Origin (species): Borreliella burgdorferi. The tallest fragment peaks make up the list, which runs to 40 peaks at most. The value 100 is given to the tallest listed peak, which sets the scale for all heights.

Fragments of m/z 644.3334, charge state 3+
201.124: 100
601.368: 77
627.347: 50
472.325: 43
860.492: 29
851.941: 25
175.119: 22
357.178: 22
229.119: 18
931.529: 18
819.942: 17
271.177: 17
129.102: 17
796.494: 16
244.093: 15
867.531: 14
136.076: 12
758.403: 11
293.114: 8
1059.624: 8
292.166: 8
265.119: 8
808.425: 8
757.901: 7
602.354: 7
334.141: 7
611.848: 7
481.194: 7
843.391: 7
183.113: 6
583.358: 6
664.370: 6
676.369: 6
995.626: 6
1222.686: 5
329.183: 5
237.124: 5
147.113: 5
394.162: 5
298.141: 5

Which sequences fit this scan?
DLSTYEYKAPVKEM(ox)LK (very high, 99%)

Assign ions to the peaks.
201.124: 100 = a2
601.368: 77 = unassigned
627.347: 50 = unassigned
472.325: 43 = unassigned
860.492: 29 = y7
851.941: 25 = y14++
175.119: 22 = unassigned
357.178: 22 = unassigned
229.119: 18 = b2
931.529: 18 = y8
819.942: 17 = y14-CH4SO++
271.177: 17 = unassigned
129.102: 17 = y1-H2O
796.494: 16 = y7-CH4SO
244.093: 15 = unassigned
867.531: 14 = y8-CH4SO
136.076: 12 = Y immonium
758.403: 11 = y12++ isotope
293.114: 8 = unassigned
1059.624: 8 = y9
292.166: 8 = unassigned
265.119: 8 = unassigned
808.425: 8 = y13++
757.901: 7 = y12++
602.354: 7 = unassigned
334.141: 7 = unassigned
611.848: 7 = y10++
481.194: 7 = internal STYE
843.391: 7 = unassigned
183.113: 6 = unassigned
583.358: 6 = unassigned
664.370: 6 = y5
676.369: 6 = y11++
995.626: 6 = y9-CH4SO
1222.686: 5 = y10
329.183: 5 = unassigned
237.124: 5 = unassigned
147.113: 5 = y1
394.162: 5 = internal TYE
298.141: 5 = b3-H2O

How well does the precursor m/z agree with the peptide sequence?
Calculation gives m/z 644.3325, hence an error of +1.3 ppm.

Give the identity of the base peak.
m/z: 201.124 | Ion: a2 | Description: the first 2 residues (DL), charge 1+, minus CO